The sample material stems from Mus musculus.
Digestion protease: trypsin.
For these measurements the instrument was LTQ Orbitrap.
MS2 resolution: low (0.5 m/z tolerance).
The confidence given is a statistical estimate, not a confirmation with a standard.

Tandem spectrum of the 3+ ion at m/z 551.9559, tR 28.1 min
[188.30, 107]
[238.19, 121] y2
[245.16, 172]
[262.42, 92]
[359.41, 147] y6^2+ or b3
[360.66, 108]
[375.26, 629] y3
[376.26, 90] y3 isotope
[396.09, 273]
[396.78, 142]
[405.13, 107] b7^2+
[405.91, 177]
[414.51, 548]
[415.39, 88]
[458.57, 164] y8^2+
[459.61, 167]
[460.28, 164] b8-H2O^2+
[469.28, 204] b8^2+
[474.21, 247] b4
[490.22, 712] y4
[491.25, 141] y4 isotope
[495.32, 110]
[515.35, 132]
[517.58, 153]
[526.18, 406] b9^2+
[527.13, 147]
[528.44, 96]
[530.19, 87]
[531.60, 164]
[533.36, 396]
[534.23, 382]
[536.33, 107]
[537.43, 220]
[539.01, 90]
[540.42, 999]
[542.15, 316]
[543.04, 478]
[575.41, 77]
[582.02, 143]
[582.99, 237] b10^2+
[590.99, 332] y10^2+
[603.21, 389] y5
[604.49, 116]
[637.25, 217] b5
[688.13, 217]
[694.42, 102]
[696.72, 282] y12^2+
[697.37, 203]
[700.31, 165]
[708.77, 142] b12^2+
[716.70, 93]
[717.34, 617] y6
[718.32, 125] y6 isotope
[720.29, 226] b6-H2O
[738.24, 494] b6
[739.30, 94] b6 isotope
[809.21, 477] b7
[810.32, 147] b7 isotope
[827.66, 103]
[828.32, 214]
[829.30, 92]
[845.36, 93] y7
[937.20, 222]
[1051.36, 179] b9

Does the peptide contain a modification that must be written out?
Yes. To be listed: a heavy SILAC label on R2 and a heavy SILAC label on R14.

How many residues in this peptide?
Length: 14 residues.

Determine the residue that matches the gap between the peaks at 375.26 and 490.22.
The separation is 114.96, consistent with aspartate (D) at residue mass 115.03.

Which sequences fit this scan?
VR[Label:13C(6)]PDYTAQNLDHGR[Label:13C(6)] (high)

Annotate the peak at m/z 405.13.
The peak at m/z 405.13 is the ion b7^2+, which here means the first 7 residues (VRPDYTA), charge 2+.

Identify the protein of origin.
Small ribosomal subunit protein mS34 (Mrps34, Q9JIK9), residues 100 to 113.